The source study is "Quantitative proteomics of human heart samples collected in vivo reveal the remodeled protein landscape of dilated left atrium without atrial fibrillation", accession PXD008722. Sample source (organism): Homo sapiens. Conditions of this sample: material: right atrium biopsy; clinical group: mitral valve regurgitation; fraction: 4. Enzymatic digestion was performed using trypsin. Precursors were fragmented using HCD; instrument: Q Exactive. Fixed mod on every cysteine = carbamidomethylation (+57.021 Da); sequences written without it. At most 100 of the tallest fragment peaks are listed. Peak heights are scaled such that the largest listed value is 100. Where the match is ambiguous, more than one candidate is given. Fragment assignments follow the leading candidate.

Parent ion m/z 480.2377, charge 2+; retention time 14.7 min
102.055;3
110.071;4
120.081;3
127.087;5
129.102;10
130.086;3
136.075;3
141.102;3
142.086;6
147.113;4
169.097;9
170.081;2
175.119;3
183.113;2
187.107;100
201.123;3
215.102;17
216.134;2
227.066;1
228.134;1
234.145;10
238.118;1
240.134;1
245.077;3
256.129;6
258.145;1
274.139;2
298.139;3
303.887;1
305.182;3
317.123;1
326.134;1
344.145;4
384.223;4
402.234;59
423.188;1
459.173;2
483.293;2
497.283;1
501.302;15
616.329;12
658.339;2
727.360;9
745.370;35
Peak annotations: 102.06 immonium E | 129.10 y1-H2O | 130.09 y1-NH3 | 141.10 internal PA-CO | 147.11 y1 | 169.10 internal PA | 187.11 a2 | 215.10 b2 | 216.13 y2-H2O | 227.07 internal ED-H2O | 234.15 y2 | 238.12 internal PAS-H2O | 245.08 internal ED | 256.13 internal PAS | 305.18 y3 | 326.13 b3-H2O | 344.15 b3 | 384.22 y4-H2O | 402.23 y4 | 459.17 b4 | 483.29 y5-H2O | 501.30 y5 | 616.33 y6 | 727.36 y7-H2O | 745.37 y7
Likeliest peptide: DVEDVPASK - 99%
Chemical formula: C40H66N10O17; Intensity explained: 87%; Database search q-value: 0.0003; From protein: Triadin (TRDN, Q13061); Protein positions: 660-668; Organism: Homo sapiens